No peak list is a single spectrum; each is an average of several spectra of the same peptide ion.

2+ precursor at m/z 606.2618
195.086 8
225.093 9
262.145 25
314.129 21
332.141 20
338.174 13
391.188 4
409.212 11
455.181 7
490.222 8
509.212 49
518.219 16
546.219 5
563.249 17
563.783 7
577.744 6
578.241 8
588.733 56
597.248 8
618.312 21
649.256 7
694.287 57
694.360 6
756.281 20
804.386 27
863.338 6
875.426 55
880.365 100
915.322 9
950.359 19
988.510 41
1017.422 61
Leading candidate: GHHWMWDSR (prob. 99%)
Theoretical neutral mass: 1210.5090 Da | Backbone bonds with an ion: 6 of 8 | Protein: 1,4-alpha-glucan-branching enzyme 2, chloroplastic/amyloplastic (SBE1, Q08047) | Protein positions: 407-415
Ion assignments: b2 = 195.086 | y2 = 262.145 | b3-H2O = 314.129 | b3 = 332.141 | int(HWM) = 455.181 | a4 = 490.222 | y7^2 = 509.212 | b4 = 518.219 | y4-NH3 = 546.219 | y4 = 563.249 | y8^2 = 577.744 | y8^2 M+1 = 578.241 | precursor-H2O^2 = 597.248 | b5 = 649.256 | y5 = 694.287 | y6-NH3 = 863.338 | y6 = 880.365 | b7 = 950.359 | y7 = 1017.422

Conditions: The sample was prepared from Zea mays. Fragmentation technique: CID.